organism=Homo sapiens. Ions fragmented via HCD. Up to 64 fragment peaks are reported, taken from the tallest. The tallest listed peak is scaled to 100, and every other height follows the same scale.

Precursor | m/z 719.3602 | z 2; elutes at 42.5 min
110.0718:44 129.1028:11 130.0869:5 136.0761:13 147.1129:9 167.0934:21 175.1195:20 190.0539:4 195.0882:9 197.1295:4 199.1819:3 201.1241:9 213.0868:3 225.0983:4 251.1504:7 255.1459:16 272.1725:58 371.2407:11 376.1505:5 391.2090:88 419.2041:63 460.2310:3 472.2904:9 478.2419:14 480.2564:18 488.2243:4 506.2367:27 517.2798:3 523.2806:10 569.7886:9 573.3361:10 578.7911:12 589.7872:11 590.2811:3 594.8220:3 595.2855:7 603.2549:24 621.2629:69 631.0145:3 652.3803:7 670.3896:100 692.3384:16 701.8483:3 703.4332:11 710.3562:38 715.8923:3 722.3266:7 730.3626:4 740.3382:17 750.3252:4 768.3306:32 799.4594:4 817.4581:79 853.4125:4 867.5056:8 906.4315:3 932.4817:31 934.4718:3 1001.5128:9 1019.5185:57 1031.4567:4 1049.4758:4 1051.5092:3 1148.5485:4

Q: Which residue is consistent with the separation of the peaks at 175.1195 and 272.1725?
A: The step is 97.0530; proline (P) has residue mass 97.0528 and matches it.

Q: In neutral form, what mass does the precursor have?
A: Computed: 1436.706 Da. Method: (m/z − 1.00728) × 2.

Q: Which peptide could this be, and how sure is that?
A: [-17.0265]-QLGHSDFPTTVPR
Certainty: confident, 99%

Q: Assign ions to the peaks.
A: {"y6": 670.39, "a4": 391.21, "y7": 817.46, "b6": 621.26, "b4": 419.20, "y2": 272.17, "y9": 1019.52, "imm. H": 110.07, "parent-H2O++": 710.36, "b7": 768.33, "y8": 932.48, "b5": 506.24, "b6-H2O": 603.25, "GH-CO internal": 167.09, "y1": 175.12, "a7": 740.34, "y2-NH3": 255.15, "a5": 478.24, "y10++": 578.79, "y3": 371.24, "y5": 573.34, "y9-H2O": 1001.51, "y4": 472.29, "y10-H2O++": 569.79, "TV internal": 201.12, "GH internal": 195.09, "y6-H2O": 652.38, "b7-H2O": 750.33, "b5-H2O": 488.22, "HS internal": 225.10, "b10-H2O": 1049.48, "b11-H2O": 1148.55, "a2": 197.13}